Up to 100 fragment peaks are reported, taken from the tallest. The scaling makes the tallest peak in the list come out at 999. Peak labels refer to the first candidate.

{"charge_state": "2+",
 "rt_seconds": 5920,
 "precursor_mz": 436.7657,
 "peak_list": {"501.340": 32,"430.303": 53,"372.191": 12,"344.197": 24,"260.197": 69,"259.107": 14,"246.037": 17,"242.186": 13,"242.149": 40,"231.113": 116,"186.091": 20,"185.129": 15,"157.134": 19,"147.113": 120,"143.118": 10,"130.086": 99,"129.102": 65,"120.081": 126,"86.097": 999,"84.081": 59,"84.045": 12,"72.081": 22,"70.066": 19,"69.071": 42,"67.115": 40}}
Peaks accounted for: y1 147.11, y2 260.20, y4 430.30, y5 501.34, b2 259.11, b3 372.19, y1-H2O 129.10, y1-NH3 130.09, y2-H2O 242.19, a1 84.05, a2 231.11, a3 344.20, int IA-CO 157.13, int IA 185.13, int IAG 242.15, immonium K-NH3 84.08, immonium L/I 86.10, immonium F 120.08
First choice: [-17.0265]-QFIAGIIK
Posterior probability: 80%
Other possibilities: [-17.0265]-QFIAGILK (confidence 15%)
The sequence fits with Ile and with Leu.

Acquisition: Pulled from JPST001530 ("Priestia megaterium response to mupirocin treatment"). Sampled organism(s): Priestia megaterium NBRC 15308 = ATCC 14581. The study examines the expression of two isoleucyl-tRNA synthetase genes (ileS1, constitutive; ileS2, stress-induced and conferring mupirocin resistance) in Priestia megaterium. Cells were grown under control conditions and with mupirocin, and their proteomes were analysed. The sample: strain: NBRC 15308 (ATCC 14581). Proteins were digested with trypsin. The spectra were recorded on Q Exactive.